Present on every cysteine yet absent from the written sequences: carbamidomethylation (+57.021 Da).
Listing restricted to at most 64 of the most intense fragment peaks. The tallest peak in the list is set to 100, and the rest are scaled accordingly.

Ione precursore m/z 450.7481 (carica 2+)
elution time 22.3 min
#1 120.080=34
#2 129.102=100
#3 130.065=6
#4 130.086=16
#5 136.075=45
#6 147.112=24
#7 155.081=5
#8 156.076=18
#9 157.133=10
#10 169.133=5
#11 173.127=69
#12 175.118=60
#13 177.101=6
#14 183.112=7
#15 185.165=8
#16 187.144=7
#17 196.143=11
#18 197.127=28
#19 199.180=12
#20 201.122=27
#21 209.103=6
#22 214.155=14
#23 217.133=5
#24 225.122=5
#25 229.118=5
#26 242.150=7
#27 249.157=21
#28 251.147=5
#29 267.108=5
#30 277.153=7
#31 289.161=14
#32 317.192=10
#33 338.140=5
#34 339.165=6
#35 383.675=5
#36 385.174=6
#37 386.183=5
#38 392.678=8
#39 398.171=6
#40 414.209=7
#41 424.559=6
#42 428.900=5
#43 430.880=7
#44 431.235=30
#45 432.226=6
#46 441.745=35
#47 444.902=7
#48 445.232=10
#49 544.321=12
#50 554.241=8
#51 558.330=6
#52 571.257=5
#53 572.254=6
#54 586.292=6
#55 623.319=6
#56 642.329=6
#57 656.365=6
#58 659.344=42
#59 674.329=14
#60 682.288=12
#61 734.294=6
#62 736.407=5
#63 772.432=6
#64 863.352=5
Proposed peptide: QLDLNAAR
Est. probability: 0.99
Next best: -
Mods: none | Chemical formula: C37H65N13O13 | Monoisotopic mass: 899.4825 Da | Bond coverage: 6 of 7 | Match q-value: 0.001 | Protein: Pre-mRNA-splicing factor Syf1/CRNKL1-like C-terminal HAT-repeats domain-containing protein (syf-3, A9D4S6) | Protein positions: 435-442 | Species: Caenorhabditis elegans | Neutral mass: 899.482 Da
Explained peaks: 175.12 y1 | 214.16 a2 | 225.12 b2-NH3 | 242.15 b2 | 317.19 y3 | 339.17 b3-H2O | 414.21 y4-NH3 | 431.24 y4 | 441.75 p-H2O++ | 544.32 y5 | 642.33 y6-NH3 | 659.34 y6 | 772.43 y7

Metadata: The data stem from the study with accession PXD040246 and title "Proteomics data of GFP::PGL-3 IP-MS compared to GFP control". organism=Caenorhabditis elegans. Experimental condition: material: embryos; treatment: heat stress (26 °C); extract: GFP-Trap immunoprecipitation. The peptides come from proteins digested with trypsin. Mass spectrometer: Orbitrap Exploris 480. Fragmentation method: HCD.